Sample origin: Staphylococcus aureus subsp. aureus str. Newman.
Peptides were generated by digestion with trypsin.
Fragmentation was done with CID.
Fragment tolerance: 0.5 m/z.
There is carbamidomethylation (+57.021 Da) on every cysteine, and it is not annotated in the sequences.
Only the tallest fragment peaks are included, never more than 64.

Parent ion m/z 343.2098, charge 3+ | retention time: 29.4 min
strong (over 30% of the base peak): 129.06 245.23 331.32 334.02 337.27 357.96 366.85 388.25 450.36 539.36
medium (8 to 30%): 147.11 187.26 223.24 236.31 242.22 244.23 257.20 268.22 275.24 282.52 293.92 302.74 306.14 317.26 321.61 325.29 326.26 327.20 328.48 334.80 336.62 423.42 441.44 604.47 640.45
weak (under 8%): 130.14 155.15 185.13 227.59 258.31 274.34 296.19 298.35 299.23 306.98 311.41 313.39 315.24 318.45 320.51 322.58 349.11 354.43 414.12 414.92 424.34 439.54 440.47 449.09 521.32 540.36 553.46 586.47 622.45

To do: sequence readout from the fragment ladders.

A precursor at m/z 343.2098 with charge 3+ means a neutral mass of 1026.608 Da.

y ladder from the C-terminus, baseline water + proton = 19.018:
y1 147.11: +128.09 = K/Q
y2 275.24: +128.13 = K/Q
y3 388.25: +113.01 = L/I
y5 604.47: +216.22 = a gap that could be D + T, or E + S
Difference between MH+ and the last y ion: 423.14 = a gap that this step does not resolve

b series, read from the N-terminus, starting from a proton (1.007):
b(n) 296.19: +295.18 = a gap that this step does not resolve
b(n) 539.36: +243.17 = a gap that could be D + K/Q, or E + N, or G + W, or R + S
b(n) 640.45: +101.09 = T
From: last b ion; to: whole peptide (MH+ - H2O); difference: 369.15 = a gap that this step does not resolve

Joining the ladders at b 296.19 and y 604.47: 127.96 = K/Q
Joining the ladders at b 539.36 and y 604.47: 115.21 = D

Reading, N- to C-terminus: [295.18](K/Q)DTL(K/Q)(K/Q) (unresolved stretches are given as masses). Any L could be I.

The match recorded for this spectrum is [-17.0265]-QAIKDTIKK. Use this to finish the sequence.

The gap of 295.18 is [-17.0265]-QAI, calculated 295.153.
Whole peptide: calculated 1026.607 Da, measured 1026.608.

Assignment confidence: almost certain, 99%
Fragment assignments: 337.27 precursor-H2O+++; 245.23 y4++; 539.36 b5+; 366.85 y6++; 388.25 y3+; 129.06 y1-H2O+; 275.24 y2+; 423.42 y7++; 302.74 y5++; 441.44 b8++; 147.11 y1+; 640.45 b6+; 236.31 y4-H2O++; 268.22 a3+; 257.20 y2-H2O+; 604.47 y5+; 540.36 b5+ isotope; 521.32 b5-H2O+; 296.19 b3+; 155.15 a2+